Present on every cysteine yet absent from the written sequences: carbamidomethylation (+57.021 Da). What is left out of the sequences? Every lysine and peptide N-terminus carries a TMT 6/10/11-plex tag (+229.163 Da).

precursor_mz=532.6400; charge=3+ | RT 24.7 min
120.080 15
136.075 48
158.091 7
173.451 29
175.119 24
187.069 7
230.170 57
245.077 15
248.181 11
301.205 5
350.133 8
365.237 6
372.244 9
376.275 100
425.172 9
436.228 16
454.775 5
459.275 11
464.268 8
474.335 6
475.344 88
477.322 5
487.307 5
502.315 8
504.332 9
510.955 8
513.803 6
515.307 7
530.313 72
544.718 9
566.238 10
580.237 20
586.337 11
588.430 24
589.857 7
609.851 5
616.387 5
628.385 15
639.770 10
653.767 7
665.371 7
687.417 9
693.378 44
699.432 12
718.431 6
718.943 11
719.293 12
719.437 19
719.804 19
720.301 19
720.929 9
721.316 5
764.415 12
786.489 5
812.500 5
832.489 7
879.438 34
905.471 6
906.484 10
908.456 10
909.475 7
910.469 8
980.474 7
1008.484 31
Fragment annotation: 376.275 (y1 +K), 475.344 (y2 +V), 588.430 (y3 +L), 832.489 (y5 +DE), 301.205 (b1 +A), 372.244 (b2 +A), 459.275 (b3 +S), 530.313 (b4 +A), 693.378 (b5 +Y), 764.415 (b6 +A), 879.438 (b7 +D), 1008.484 (b8 +E), 502.315 (a4), 187.069 (AD internal), 245.077 (DE internal), 350.133 (YAD internal), 136.075 (imm Y), 230.170 (intact tag)
Possible peptides:
1. AASAYADELVK, secure
Monoisotopic mass: 1594.8972 Da
Bond coverage: 10 of 10
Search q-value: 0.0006
Stretches of unproven order: none

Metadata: The specimen is from Arabidopsis thaliana. Quantitative proteomics of Arabidopsis thaliana seedlings comparing the gr1 mutant with wild type. Samples were TMT 6-plex labelled, pooled and fractionated by high pH reverse-phase HPLC, so each run is one fraction of the mixed sample. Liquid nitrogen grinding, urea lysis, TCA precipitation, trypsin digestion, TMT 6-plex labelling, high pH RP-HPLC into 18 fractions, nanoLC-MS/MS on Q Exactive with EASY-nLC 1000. Experimental condition: material: seedling. The digest was prepared with trypsin. Fragmentation was carried out by HCD, with Q Exactive as the instrument.